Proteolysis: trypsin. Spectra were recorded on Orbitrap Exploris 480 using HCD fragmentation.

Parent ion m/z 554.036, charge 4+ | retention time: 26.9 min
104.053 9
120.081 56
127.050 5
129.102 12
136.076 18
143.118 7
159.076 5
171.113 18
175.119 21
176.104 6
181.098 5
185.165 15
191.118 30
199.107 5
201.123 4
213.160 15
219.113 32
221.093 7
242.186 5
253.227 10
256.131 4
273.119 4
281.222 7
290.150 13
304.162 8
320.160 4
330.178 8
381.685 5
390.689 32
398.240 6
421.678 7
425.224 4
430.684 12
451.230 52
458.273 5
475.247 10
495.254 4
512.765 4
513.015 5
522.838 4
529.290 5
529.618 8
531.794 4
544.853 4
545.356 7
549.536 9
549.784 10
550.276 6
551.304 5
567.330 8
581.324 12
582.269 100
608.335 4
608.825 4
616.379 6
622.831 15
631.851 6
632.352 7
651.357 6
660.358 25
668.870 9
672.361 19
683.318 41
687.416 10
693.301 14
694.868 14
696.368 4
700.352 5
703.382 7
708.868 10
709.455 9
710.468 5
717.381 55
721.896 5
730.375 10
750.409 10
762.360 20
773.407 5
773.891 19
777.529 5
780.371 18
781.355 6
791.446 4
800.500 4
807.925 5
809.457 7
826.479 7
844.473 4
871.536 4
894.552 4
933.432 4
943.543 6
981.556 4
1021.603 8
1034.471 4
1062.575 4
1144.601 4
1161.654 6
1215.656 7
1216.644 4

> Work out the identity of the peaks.
175.119 = y1 | 304.162 = y2 | 451.230 = y3 | 582.269 = y4 | 683.318 = y5 | 780.371 = y6 | 390.689 = y6^2 | 219.113 = b2 | 290.150 = b3 | 475.247 = b8^2 | 1062.575 = b9 | 531.794 = b9^2 | 581.324 = b10^2 | 631.851 = b11^2 | 660.358 = b12^2 | 717.381 = b13^2 | 762.360 = y6-H2O | 381.685 = y6-H2O^2 | 933.432 = y8-H2O | 1034.471 = y9-H2O | 651.357 = b12-H2O^2 | 708.868 = b13-NH3^2 | 807.925 = b15-NH3^2 | 191.118 = a2 | 549.536 = precursor-H2O^4 | 159.076 = TG internal | 171.113 = PT-CO internal | 181.098 = PT-H2O internal | 185.165 = LV-CO internal | 199.107 = PT internal | 201.123 = VT internal | 213.160 = LV internal | 273.119 = TGN internal | 104.053 = Imm-M | 120.081 = Imm-F | 136.076 = Imm-Y | 549.784 = precursor-H2O^4+i | 632.352 = b11^2+i

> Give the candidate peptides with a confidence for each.
1. FAAYKRPDLVTGNPTMFER - 99%
Probable second peptide in the scan: YGVVDEEALAAAKAAGK/3 at m/z 554.96, with 221.093 = b2 | 320.160 = b3 | 616.379 = y7 | 687.416 = y8 | 800.500 = y9 | 871.536 = y10